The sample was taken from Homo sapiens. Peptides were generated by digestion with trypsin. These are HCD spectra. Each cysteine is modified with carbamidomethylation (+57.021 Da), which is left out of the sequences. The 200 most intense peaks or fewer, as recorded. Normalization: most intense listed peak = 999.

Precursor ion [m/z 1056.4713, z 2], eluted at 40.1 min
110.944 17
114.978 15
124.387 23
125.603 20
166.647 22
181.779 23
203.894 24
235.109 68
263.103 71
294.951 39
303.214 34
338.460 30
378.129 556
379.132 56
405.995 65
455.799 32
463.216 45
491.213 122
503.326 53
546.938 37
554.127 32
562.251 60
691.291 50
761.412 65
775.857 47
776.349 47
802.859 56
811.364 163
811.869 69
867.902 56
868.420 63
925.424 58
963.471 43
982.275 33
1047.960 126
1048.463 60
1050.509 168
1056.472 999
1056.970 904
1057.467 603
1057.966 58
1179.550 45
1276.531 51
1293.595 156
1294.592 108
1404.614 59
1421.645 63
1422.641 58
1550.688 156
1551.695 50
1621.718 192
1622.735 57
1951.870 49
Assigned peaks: a2 at 235.109; b2 at 263.103; y2 at 303.214; b3 at 378.129; b3 iso1 at 379.132; a4 at 463.216; b4 at 491.213; y4 at 503.326; b5 at 562.251; b6 at 691.291; y6 at 761.412; y13++ at 775.857; y14-NH3++ at 802.859; y14++ at 811.364; y14++ iso1 at 811.869; y15++ at 867.902; y16++ at 925.424; y8 at 963.471; prec-NH3++ at 1047.960; prec-NH3++ iso1 at 1048.463; y9 at 1050.509; prec++ at 1056.472; prec++ iso1 at 1056.970; prec++ iso2 at 1057.467; prec++ iso3 at 1057.966; y10 at 1179.550; y11 at 1293.595; y11 iso1 at 1294.592; y12-NH3 at 1404.614; y12 at 1421.645; y12 iso1 at 1422.641; y13 at 1550.688; y13 iso1 at 1551.695; y14 at 1621.718; y14 iso1 at 1622.735
Possible peptides:
* DFDIAEQNESSDEESLRK, probability 99%
PTMs: none
Chemical formula: C86H134N24O38
Monoisotopic mass: 2110.9291 Da
Precursor error: -0.5 ppm
Share of listed intensity explained: 90%
Cleavages seen: 12 of 17
Protein's organism: Homo sapiens
Measured neutral mass: 2110.928 Da